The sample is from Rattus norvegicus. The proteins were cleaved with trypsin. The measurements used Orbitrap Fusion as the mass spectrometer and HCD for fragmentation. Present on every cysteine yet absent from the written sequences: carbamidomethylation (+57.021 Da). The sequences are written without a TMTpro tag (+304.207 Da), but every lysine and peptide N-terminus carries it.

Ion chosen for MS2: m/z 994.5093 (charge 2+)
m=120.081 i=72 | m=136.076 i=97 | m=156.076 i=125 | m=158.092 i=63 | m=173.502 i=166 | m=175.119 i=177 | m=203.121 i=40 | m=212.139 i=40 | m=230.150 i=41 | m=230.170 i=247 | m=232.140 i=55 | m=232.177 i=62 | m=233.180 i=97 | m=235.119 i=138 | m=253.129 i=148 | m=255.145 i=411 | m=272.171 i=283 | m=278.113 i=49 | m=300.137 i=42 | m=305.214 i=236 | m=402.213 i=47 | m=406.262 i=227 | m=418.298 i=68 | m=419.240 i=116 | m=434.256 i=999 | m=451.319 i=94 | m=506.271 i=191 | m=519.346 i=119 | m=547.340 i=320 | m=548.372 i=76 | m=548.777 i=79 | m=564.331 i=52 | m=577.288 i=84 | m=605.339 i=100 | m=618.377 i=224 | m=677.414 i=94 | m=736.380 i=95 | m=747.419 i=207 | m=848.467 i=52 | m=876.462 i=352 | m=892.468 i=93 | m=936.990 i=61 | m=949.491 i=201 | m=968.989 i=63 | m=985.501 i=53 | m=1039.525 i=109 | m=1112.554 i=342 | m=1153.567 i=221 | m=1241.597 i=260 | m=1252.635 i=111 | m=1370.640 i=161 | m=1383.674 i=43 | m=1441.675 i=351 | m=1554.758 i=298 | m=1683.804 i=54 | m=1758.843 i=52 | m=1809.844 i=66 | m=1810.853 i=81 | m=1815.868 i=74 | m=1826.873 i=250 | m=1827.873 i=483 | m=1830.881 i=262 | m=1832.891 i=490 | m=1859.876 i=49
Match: EIAEEYGGVMVSFPR
Posterior probability: 99%
Competing matches: none found
Modified residues: only the fixed ones
Elemental formula: C83[13C]7H139N19[15N]2O27S
Theoretical neutral mass: 1987.0046 Da
Error: -0.3 ppm
Bonds covered: 14 of 14
Protein match: Vigilin (Hdlbp, Q9Z1A6)
Position in protein: 825-839
Precursor neutral mass: 1987.004 Da
Order not shown by the fragments: none
Interpreted peaks: 175.12: y1, 272.17: y2, 419.24: y3, 506.27: y4, 605.34: y5, 736.38: y6, 892.47: y8, 949.49: y9, 1112.55: y10, 1241.60: y11, 1370.64: y12, 1441.68: y13, 1554.76: y14, 434.26: b1, 547.34: b2, 618.38: b3, 747.42: b4, 876.46: b5, 1039.53: b6, 1153.57: b8, 1252.64: b9, 1383.67: b10, 158.09: y1-NH3, 255.15: y2-NH3, 402.21: y3-NH3, 406.26: a1, 519.35: a2, 848.47: a5, 985.50: precursor-H2O++, 278.11: int. YGG, 120.08: immonium F, 136.08: immonium Y, 305.21: cleaved tag